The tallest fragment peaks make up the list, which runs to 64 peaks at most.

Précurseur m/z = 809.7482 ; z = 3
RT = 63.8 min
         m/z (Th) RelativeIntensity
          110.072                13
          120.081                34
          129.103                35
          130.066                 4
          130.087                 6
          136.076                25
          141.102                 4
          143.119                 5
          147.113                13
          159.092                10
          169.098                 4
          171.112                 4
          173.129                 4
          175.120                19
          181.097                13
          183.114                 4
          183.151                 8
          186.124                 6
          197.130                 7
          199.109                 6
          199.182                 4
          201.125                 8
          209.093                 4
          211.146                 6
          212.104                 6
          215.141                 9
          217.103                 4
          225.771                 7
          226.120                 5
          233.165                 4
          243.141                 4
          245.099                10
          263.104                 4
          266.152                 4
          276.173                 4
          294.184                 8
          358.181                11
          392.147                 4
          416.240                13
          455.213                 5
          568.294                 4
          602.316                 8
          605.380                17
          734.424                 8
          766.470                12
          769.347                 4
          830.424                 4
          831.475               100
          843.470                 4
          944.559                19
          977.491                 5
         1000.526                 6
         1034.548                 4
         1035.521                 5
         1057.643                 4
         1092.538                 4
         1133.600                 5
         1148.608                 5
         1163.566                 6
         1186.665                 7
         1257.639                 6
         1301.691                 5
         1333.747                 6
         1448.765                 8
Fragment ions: y1 at 175.120, y5 at 605.380, y6 at 734.424, y7 at 831.475, y7++ at 416.240, y8 at 944.559, y9 at 1057.643, y12 at 1448.765, y18++ at 1035.521, b2 at 245.099, b3 at 358.181, b2-CH4SO at 181.097, b3-CH4SO at 294.184, a2 at 217.103, internal LG-CO at 143.119, internal LG at 171.112, internal PL-CO at 183.151, internal GK at 186.124, internal PL at 211.146, internal FD at 263.104, internal KF at 276.173, internal FDE at 392.147, imm. F at 120.081, imm. Y at 136.076
Top hit: M(+15.99)PLGSEYGKFDELLPEGFLIR
Confidence in the match: almost certain
Competing matches: none
Theoretical neutral mass: 2426.2192 Da | Error: +1.5 ppm | Bond coverage: 9 of 20 | Measured neutral mass: 2426.223 Da

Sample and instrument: Proteolytic enzyme: trypsin. The peptide ions were fragmented by HCD.